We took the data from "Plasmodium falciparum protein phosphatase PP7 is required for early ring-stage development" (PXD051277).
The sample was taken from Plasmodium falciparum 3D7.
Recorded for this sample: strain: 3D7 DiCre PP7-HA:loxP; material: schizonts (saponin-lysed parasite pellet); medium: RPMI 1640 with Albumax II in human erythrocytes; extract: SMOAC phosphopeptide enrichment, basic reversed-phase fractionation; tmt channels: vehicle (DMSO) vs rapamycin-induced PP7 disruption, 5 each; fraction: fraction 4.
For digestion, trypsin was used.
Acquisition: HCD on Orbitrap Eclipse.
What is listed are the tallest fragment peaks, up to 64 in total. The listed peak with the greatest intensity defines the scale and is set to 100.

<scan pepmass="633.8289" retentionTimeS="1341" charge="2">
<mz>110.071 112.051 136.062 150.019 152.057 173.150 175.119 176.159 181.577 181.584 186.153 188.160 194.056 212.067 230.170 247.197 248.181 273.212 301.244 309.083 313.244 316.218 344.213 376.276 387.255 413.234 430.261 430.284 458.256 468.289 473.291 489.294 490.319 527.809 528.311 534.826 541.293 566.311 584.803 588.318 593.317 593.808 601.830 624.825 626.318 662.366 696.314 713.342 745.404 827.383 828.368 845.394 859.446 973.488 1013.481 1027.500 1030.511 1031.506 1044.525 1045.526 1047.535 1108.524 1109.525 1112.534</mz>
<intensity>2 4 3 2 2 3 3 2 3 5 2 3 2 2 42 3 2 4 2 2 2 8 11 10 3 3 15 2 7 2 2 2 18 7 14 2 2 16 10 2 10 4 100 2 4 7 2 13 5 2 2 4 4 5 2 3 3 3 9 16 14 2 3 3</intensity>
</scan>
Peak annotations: 376.276 [y1 +K(tmt)], 490.319 [y2 +N], 662.366 [y4 +GD], 344.213 [b1 +(tmt)-N], 458.256 [b2 +N], 473.291 [y2-NH3], 588.318 [y3-NH3], 745.404 [y5-CH4SO], 859.446 [y6-CH4SO], 541.293 [b3-CH4SO], 713.342 [b5-CH4SO], 827.383 [b6-CH4SO], 316.218 [a1], 430.261 [a2], 601.830 [prec-CH4SO^2+], 624.825 [prec-H2O^2+], 230.170 [whole tag]
ID: (tmt)-NNM(ox)GDNK(tmt) - 99%
Chemical formula: C45[13C]8H89N13[15N]2O18S
Theoretical neutral mass: 1265.6440 Da
Matched intensity: 55%
From protein: SUMO-activating enzyme subunit (PF3D7_1237000, Q8I553)
Protein positions: 289-295
Protein's organism: Plasmodium falciparum
Measured neutral mass: 1265.643 Da
Order taken from the database: G4-D5